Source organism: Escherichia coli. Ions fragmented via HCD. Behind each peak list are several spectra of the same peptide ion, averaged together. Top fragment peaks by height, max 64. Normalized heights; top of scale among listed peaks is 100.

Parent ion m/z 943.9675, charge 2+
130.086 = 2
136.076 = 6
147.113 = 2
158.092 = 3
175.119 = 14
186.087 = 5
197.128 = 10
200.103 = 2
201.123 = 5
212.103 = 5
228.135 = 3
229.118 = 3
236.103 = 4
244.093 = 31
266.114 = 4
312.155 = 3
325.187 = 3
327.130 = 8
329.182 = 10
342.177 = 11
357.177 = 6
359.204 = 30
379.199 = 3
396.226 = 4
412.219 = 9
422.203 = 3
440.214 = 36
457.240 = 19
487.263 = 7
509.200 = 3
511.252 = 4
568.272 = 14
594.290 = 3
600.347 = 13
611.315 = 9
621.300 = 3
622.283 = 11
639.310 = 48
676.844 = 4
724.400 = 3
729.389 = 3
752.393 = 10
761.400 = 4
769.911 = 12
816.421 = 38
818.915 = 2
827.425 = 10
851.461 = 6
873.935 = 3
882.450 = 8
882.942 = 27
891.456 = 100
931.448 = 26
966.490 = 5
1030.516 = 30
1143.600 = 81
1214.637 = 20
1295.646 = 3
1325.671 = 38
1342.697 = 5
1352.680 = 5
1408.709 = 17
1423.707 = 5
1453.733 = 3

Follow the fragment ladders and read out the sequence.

Precursor m/z 943.9675, charge 2+, neutral mass 1885.920 Da.

Stepping through the y ions from the C-terminus, beginning from water plus a proton (19.018):
y1 175.119: +156.101 = R
y3 359.204: +184.085 = a gap that may be P + S (this step gives no order)
y4 487.263: +128.059 = Q
y5 600.347: +113.084 = L/I
y6 729.389: +129.042 = E
y7 816.421: +87.032 = S
y8 931.448: +115.027 = D
y9 1030.516: +99.068 = V
y10 1143.600: +113.084 = L/I
y11 1214.637: +71.037 = A
y12 1342.697: +128.060 = Q
Step from the final y ion to the whole peptide (MH+): 544.23 = a gap that this step does not resolve

With a proton (1.007) as the starting point, the b ladder from the N-terminus reads:
b ion 244.093: +243.086 = a gap that may be D + Q, or E + N, or G + W (this step gives no order)
b ion 357.177: +113.084 = L/I

b 357.177 plus y 1342.697 differs from the neutral mass plus two protons by 188.06 = a gap that may be G + M, or S + T (this step gives no order)

Sequence with mass gaps: <243.086>L<188.06>QALVDSELQ<184.085>R. Leu and Ile weigh the same, so both are written L.

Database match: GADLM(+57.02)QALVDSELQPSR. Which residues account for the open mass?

- GAD: calculated 243.086, observed 243.086
- M(+57.02): calculated 188.062, observed 188.06
- PS: calculated 184.085, observed 184.085
Its calculated mass is 1885.920 Da, and the precursor gives 1885.920.

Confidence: 99%
Peak assignments: 175.119 is y1; 359.204 is y3; 487.263 is y4; 600.347 is y5; 729.389 is y6; 816.421 is y7; 931.448 is y8; 1030.516 is y9; 1143.600 is y10; 1214.637 is y11; 1342.697 is y12; 244.093 is b3; 357.177 is b4; 158.092 is y1-NH3; 342.177 is y3-NH3; 1325.671 is y12-NH3; 329.182 is a4; 200.103 is internal QA; 201.123 is internal DL-CO; 229.118 is internal DL